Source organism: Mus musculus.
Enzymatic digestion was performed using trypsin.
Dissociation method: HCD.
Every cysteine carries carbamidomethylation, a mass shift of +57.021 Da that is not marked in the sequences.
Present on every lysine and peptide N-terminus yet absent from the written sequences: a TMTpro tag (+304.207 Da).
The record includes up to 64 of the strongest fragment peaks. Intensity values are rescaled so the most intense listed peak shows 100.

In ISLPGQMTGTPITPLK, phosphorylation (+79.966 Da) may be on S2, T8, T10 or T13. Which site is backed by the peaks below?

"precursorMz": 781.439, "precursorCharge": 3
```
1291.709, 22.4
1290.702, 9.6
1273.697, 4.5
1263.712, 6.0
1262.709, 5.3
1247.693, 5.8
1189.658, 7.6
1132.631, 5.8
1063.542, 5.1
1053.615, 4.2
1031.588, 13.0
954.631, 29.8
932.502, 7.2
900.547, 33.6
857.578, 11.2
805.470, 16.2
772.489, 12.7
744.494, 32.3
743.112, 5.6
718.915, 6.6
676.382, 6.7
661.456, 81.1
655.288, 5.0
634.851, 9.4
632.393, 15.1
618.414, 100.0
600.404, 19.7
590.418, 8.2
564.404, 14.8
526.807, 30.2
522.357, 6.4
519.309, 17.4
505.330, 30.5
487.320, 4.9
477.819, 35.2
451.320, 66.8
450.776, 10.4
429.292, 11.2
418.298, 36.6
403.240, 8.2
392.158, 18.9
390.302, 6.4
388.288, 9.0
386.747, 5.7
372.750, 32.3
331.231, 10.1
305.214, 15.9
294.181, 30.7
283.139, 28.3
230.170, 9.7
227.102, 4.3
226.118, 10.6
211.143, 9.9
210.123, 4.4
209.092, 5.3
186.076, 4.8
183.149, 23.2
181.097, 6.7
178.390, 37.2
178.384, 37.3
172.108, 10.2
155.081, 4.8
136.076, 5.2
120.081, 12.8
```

T13 is the site: ISLPGQMTGTPIT(ph)PLK. T13, not T10, is consistent with y6++ at 526.807 and b10 at 1290.702. Localization to T13 is in line with y6++ at 526.807, b9 at 1189.658 and b10 at 1290.702; localization to T8 is not. With the modification on T13 there is a fit to b2 at 505.330, b3 at 618.414 and b6 at 900.547; with it on S2 there is not.

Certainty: near certain, 99%
Marked peaks:
ion	m/z
PG internal	155.081
LP-CO internal	183.149
LP internal	211.143
PGQ internal	283.139
tag ion	305.214
y3++	331.231
y4-H3PO4++	372.750
a1	390.302
PIT(ph) internal	392.158
b1	418.298
y5-H3PO4++	429.292
y1	451.320
y6-H3PO4++	477.819
b2-H2O	487.320
b2	505.330
y6++	526.807
y2	564.404
a3	590.418
b3-H2O	600.404
b3	618.414
y3	661.456
y4-H3PO4	744.494
b5	772.489
y5-H3PO4	857.578
b6	900.547
y6-H3PO4	954.631
b7	1031.588
b8	1132.631
b9	1189.658
a10	1262.709
a10 13C	1263.712
b10	1290.702